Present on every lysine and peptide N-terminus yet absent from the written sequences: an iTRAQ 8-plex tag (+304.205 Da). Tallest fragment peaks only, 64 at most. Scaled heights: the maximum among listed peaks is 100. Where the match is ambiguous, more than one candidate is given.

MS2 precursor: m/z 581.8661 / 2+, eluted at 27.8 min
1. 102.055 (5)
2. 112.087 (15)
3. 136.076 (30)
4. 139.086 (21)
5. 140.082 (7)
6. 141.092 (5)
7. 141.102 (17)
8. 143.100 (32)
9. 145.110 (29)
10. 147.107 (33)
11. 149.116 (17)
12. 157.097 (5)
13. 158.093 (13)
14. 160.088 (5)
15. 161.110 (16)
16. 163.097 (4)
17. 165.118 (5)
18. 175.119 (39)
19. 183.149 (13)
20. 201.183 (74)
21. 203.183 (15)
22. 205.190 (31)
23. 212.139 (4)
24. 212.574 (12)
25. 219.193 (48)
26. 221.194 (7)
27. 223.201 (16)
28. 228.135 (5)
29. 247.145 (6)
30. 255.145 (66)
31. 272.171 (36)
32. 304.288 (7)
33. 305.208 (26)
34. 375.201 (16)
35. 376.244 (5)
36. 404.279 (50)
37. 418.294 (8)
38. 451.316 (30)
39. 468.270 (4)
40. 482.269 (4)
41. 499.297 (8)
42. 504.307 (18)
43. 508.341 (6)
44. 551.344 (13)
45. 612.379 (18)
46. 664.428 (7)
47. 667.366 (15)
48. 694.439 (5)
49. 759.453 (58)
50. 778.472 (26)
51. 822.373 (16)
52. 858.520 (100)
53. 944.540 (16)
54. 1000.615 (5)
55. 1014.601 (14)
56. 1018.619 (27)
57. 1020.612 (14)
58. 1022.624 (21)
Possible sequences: {"VFINLPR": "50%", "VFLNIPR": "50%"}
I/L variants: identical fragment masses.
Peak identities (first sequence):
ion	m/z
imm(R-NH3)	112.087
y1-NH3	158.093
y1	175.119
y2-NH3	255.145
y2	272.171
cleaved tag	305.208
FIN internal	375.201
b1	404.279
y4-NH3	482.269
y4	499.297
b2	551.344
y5	612.379
b3	664.428
y6	759.453
b4	778.472

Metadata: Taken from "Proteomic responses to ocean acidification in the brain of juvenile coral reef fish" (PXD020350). Sampled organism(s): Acanthochromis polyacanthus. Experimental condition: material: whole brain; time: juvenile, 5 weeks old; extract: protein, tryptic peptides, SCX fractionated; mixed channels: control and elevated CO2 (short-term, long-term, inter-generational) for sensitive and tolerant parental phenotypes. Proteolytic enzyme: trypsin. Acquisition instrument: Q Exactive HF.